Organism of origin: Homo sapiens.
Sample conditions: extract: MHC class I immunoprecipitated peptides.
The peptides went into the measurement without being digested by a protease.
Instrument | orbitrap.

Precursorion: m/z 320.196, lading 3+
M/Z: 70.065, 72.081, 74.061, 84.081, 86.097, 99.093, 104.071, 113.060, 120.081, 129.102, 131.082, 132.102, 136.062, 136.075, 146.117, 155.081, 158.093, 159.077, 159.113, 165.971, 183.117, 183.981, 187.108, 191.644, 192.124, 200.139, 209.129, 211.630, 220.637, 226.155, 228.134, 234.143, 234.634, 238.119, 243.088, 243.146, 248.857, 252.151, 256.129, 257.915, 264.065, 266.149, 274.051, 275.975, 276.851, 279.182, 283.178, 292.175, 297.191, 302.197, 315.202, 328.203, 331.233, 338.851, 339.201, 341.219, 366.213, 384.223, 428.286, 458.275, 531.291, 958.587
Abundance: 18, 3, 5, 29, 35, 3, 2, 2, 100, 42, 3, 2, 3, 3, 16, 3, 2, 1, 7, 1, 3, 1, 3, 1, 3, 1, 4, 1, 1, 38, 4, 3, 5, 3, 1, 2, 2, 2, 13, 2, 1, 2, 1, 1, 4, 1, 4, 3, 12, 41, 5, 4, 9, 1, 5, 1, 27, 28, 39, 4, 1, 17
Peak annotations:
132.10,y1 +L
331.23,y3 +KA
428.29,y4 +P
226.16,b2 +KP
283.18,b3 +G
384.22,b4 +T
531.29,b5 +F
266.15,b5^2+
209.13,b2-17
366.21,b4-18
131.08,internal GT-28
155.08,internal PG
159.08,internal GT
200.14,internal KA
238.12,internal PGT-18
256.13,internal PGT
297.19,internal PKA
70.07,imm(P)
74.06,imm(T)
84.08,imm(K-17)
86.10,imm(L/I)
120.08,imm(F)
Interpretation: KPGTFPKAL
How sure: firm, 99%
Theoretical neutral mass: 957.5648 Da; Matched intensity: 65%; Bond coverage: 6 of 8; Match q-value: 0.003